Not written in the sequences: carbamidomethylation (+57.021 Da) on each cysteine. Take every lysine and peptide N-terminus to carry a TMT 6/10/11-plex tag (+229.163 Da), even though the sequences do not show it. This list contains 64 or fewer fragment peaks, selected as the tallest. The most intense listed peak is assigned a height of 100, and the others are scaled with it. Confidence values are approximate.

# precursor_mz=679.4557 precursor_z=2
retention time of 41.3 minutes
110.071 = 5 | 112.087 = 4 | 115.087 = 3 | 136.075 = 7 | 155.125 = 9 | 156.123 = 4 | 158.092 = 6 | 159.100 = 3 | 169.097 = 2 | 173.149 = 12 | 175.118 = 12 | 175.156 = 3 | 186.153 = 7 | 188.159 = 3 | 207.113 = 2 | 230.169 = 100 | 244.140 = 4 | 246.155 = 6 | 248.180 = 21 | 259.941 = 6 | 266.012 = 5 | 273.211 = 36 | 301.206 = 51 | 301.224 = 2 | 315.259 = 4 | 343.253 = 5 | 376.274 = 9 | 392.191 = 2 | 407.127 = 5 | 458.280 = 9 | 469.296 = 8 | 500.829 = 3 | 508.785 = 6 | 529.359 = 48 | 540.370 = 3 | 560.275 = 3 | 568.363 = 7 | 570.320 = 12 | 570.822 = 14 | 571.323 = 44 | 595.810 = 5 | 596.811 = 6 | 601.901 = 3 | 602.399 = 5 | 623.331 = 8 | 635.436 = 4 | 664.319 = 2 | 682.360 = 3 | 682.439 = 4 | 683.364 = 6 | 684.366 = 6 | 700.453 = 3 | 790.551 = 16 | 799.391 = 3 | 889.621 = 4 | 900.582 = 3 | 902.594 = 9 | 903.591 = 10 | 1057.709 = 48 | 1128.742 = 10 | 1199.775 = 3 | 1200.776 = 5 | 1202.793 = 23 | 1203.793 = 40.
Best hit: APAVGKK (leaning)
Fragment ions:
  230.169 intact tag
  273.211 a1
  301.206 b1
  376.274 y1
  469.296 b3
  529.359 y6++
  540.370 a4
  568.363 b4
  682.439 int. PAVGK
  790.551 y3
  889.621 y4
  1057.709 y6

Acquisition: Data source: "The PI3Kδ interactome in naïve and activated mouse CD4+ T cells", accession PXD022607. Species sampled: Mus musculus. Sample details: material: CD4+ T cell blasts; extract: streptavidin affinity purification; mixed: p110δ-AviTag vs control pull-down, unstimulated vs TCR-stimulated. Digestion was done with trypsin. The fragmentation method was HCD, and the measurements were made on Q Exactive Plus.